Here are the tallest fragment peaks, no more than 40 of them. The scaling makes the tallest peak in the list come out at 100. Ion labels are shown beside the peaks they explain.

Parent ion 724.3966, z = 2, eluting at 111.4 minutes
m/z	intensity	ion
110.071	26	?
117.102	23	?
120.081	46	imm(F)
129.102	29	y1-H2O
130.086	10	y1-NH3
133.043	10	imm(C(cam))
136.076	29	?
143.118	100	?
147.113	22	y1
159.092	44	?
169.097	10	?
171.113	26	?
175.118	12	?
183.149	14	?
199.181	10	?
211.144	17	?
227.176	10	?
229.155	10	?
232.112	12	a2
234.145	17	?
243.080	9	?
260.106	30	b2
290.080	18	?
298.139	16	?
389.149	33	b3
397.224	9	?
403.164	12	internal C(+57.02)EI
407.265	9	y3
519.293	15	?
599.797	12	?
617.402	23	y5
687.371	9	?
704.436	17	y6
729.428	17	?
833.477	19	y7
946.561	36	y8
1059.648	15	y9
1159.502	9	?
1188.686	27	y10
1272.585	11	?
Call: VC(+57.02)EIIESPLFLK, 0.99
PTMs: carbamidomethylation on C2
Chemical formula: C67H110N14O19S
Precursor mass error: -0.4 ppm
Matched intensity: 43%
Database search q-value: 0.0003
Protein: COP9 signalosome complex subunit 6 (COPS6, A6QQ21)
Protein's organism: Bos taurus
Precursor neutral mass: 1446.779 Da
Termini: one end was not made by the enzyme

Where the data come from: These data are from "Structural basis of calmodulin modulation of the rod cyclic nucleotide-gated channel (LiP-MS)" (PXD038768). Sampled organism(s): Bos taurus. Experimental condition: material: rod outer segment membranes. The protease used was trypsin. Fragmentation was carried out by HCD, with Orbitrap Exploris 480 as the instrument.